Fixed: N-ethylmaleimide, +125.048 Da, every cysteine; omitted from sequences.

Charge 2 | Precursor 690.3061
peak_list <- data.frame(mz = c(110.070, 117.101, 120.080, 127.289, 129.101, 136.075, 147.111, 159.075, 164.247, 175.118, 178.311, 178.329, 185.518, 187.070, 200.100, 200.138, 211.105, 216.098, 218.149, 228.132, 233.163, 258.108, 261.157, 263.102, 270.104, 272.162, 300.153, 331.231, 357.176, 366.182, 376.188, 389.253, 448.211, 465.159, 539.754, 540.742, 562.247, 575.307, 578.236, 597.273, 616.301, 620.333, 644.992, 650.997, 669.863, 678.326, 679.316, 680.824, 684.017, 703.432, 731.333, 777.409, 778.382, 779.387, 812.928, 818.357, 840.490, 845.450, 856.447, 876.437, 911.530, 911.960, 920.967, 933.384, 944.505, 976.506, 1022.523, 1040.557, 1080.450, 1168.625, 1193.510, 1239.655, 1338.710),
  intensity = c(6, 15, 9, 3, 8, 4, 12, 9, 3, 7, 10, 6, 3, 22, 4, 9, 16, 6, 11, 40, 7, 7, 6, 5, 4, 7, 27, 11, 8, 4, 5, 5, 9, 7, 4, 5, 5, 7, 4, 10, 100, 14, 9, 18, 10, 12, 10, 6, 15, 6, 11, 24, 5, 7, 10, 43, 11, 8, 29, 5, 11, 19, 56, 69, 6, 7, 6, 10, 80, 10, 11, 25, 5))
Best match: GEIFDSDPAGSER
How sure: confident, 99%
Modifications: none
Formula: C57H86N16O24
Monoisotopic mass: 1378.6001 Da
Share of listed intensity explained: 43%
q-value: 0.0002
Specificity: one end was not made by the enzyme
Explained peaks:
imm F 120.080
a2 159.075
y1 175.118
b2 187.070
int(AGS) 216.098
int(IF-CO) 233.163
int(IF) 261.157
int(FD) 263.102
a3 272.162
b3 300.153
y4 448.211
int(FDSD) 465.159
b5 562.247
y11++ 597.273
y6 616.301
y7 731.333
y8 818.357
y9 933.384
y10 1080.450

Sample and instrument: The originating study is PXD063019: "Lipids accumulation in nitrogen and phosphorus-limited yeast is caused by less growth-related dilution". Species listed for the study: Yarrowia lipolytica and Rhodotorula toruloides. Conditions of this sample: strain: IFO0880; material: cells; method: label-free data-dependent acquisition, Orbitrap Fusion Lumos. enzyme=trypsin. Fragmentation type: HCD.